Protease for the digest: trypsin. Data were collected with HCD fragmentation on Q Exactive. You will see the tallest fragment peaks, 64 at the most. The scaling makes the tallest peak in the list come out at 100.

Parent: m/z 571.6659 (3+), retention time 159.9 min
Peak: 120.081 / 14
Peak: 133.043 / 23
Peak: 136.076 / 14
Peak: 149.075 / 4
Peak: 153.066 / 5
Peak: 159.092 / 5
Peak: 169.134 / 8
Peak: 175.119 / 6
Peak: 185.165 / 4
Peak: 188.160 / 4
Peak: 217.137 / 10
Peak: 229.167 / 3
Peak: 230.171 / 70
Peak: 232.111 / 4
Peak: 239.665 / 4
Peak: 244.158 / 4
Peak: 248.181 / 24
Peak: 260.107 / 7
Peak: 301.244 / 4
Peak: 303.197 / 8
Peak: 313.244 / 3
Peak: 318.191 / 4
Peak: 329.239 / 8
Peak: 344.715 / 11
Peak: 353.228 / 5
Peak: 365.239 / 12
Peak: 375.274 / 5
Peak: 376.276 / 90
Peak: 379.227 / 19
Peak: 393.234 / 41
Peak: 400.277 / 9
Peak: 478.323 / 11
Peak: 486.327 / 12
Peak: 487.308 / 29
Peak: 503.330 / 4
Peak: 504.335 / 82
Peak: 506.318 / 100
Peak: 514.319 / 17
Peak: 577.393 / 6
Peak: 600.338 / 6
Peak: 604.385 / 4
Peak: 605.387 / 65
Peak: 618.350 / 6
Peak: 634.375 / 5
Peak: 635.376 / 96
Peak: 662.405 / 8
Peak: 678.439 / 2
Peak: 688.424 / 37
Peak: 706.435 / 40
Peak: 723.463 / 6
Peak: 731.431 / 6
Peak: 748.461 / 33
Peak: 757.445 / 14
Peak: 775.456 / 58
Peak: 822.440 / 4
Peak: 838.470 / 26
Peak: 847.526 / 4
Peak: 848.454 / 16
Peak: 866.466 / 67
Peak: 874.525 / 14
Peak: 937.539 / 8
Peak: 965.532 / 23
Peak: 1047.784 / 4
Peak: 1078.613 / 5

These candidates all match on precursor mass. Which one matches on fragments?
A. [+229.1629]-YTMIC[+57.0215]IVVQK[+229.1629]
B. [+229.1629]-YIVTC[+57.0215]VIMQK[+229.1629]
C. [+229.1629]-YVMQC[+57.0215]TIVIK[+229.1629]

B, that is, [+229.1629]-YIVTC[+57.0215]VIMQK[+229.1629]. b and y ions with a match: 3 for A, 13 for B and 2 for C.

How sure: confident, 99%
What each peak is: 376.276 (y1) | 504.335 (y2) | 635.376 (y3) | 318.191 (y3++) | 748.461 (y4) | 847.526 (y5) | 393.234 (b1) | 506.318 (b2) | 605.387 (b3) | 706.435 (b4) | 866.466 (b5) | 965.532 (b6) | 1078.613 (b7) | 486.327 (y2-H2O) | 487.308 (y2-NH3) | 244.158 (y2-NH3++) | 618.350 (y3-NH3) | 731.431 (y4-NH3) | 688.424 (b4-H2O) | 848.454 (b5-H2O) | 365.239 (a1) | 478.323 (a2) | 577.393 (a3) | 678.439 (a4) | 838.470 (a5) | 937.539 (a6) | 232.111 (internal C[+57.0215]V-CO) | 260.107 (internal C[+57.0215]V) | 133.043 (immonium C(cam)) | 136.076 (immonium Y) | 230.171 (whole tag)